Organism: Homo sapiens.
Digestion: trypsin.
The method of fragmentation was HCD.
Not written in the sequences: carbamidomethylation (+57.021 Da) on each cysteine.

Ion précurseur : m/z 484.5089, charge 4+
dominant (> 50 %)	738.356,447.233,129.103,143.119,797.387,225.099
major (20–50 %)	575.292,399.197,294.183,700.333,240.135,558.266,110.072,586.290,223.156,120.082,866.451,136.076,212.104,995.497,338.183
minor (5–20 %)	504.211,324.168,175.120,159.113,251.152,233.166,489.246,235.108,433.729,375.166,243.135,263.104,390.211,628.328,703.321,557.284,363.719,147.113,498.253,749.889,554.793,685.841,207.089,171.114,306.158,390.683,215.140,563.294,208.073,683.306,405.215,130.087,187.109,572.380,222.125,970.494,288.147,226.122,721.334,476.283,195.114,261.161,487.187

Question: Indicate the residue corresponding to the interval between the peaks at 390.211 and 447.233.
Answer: Observed 57.022, residue mass 57.021, matched to glycine (G).

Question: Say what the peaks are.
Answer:
- y1, 175.120
- y3, 390.211
- y4, 447.233
- y5, 575.292
- y5²⁺, 288.147
- y6, 738.356
- y7, 866.451
- y7²⁺, 433.729
- y8, 995.497
- y8²⁺, 498.253
- y9²⁺, 554.793
- y10²⁺, 628.328
- y11²⁺, 685.841
- y12²⁺, 749.889
- b2, 187.109
- b3, 324.168
- y5-H2O, 557.284
- y5-NH3, 558.266
- y6-NH3, 721.334
- y8-H2O²⁺, 489.246
- b3-H2O, 306.158
- a2, 159.113
- internal SH-H2O, 207.089
- internal IE-CO, 215.140
- internal HI-CO, 223.156
- internal SH, 225.099
- internal FI-CO, 233.166
- internal DF-CO, 235.108
- internal IE, 243.135
- internal HI, 251.152
- internal FI, 261.161
- internal DF, 263.104
- internal SHI, 338.183
- Imm-H, 110.072
- Imm-F, 120.082
- Imm-Y, 136.076

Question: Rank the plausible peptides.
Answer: {"VSHIKDFIEKYQGSQR": 0.99}

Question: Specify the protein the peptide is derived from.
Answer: UBX domain-containing protein 2A (UBXN2A, P68543), residues 196 to 211.

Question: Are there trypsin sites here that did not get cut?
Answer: The count is 2, after K5 and K10.

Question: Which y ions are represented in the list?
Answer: y1, y3, y4, y5, y6, y7, y8, y9, y10, y11 and y12.